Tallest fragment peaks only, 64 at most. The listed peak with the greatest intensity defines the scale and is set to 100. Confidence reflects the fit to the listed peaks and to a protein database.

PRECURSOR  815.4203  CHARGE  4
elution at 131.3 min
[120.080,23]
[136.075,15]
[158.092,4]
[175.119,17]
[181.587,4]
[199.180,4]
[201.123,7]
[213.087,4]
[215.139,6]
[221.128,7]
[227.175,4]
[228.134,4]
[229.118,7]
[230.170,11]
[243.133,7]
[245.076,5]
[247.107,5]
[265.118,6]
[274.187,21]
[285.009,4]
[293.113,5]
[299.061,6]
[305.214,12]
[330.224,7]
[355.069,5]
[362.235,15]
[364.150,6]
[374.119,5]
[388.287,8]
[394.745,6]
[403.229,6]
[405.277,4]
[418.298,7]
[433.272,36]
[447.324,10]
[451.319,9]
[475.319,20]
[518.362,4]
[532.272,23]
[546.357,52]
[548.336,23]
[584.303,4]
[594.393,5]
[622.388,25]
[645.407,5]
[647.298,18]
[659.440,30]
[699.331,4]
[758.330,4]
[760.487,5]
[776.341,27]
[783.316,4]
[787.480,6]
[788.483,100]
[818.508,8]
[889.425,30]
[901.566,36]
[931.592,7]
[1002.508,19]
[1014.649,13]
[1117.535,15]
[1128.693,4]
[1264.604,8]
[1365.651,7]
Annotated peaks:
- 175.119: y1
- 274.187: y2
- 403.229: y3
- 532.272: y4
- 647.298: y5
- 776.341: y6
- 889.425: y7
- 1002.508: y8
- 1117.535: y9
- 1264.604: y10
- 1365.651: y11
- 433.272: b1
- 546.357: b2
- 659.440: b3
- 788.483: b4
- 901.566: b5
- 1014.649: b6
- 1128.693: b7
- 158.092: y1-NH3
- 758.330: y6-H2O
- 405.277: a1
- 518.362: a2
- 760.487: a4
- 199.180: IL-CO internal
- 201.123: VE-CO internal
- 215.139: LE-CO internal
- 227.175: IL internal
- 228.134: LN internal
- 229.118: VE internal
- 243.133: LE internal
- 245.076: ED internal
- 265.118: EY-CO internal
- 293.113: EY internal
- 364.150: TFD internal
- 374.119: EDE internal
- 120.080: imm F
- 136.075: imm Y
- 305.214: intact tag
Proposed peptide: [TMTpro]-QILEILNSTGVEYETFDILEDEEVR
Certainty: 0.99
Close rivals: -
Elemental formula: C138[13C]7H229N31[15N]2O51
Calculated mass: 3257.6516 Da
Intensity explained: 73%
Backbone bonds with an ion: 18 of 24
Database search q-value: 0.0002
Species: Mus musculus
Order not fixed by the main ion series: S8-E14

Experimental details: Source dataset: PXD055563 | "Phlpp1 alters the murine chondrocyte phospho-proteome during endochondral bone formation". Species sampled: Mus musculus. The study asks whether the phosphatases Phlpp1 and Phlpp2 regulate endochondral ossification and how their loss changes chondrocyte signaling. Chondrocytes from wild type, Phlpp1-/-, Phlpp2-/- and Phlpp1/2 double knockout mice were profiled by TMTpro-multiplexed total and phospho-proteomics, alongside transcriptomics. Sample conditions: material: chondrocytes; extract: total protein (unenriched); fraction: 03. The enzyme used for digestion was trypsin. Which instrument? Orbitrap Fusion Lumos.